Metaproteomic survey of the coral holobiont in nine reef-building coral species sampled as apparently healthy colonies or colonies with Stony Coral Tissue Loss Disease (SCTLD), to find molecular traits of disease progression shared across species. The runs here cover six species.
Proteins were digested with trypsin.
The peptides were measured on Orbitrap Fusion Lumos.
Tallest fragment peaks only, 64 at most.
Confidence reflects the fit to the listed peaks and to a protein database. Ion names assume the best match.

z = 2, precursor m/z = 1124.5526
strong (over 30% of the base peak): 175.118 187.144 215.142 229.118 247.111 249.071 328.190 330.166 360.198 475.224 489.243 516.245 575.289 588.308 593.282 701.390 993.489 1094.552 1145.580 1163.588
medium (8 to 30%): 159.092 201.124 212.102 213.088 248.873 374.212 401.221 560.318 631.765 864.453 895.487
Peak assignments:
249.071  y(2)+
229.118  b(2)+
328.190  b(3)+
475.224  b(4)+
588.308  b(5)+
701.390  b(6)+
864.453  b(7)+
993.489  b(8)+
1094.552  b(9)+
201.124  a(2)+
247.111  int. VM[+15.9949]
330.166  int. TLD
360.198  int. LVM[+15.9949]
374.212  int. M[+15.9949]LL
Best hit: DLVM[+15.9949]LLYETSLLSSGFTLDD (highly likely, 90%)
PTMs: oxidation on M4 | Elemental formula: C100H158N20O36S | Theoretical neutral mass: 2247.0868 Da | Measured neutral mass: 2247.091 Da | Order not fixed by the main ion series: D1-L2, S10-L18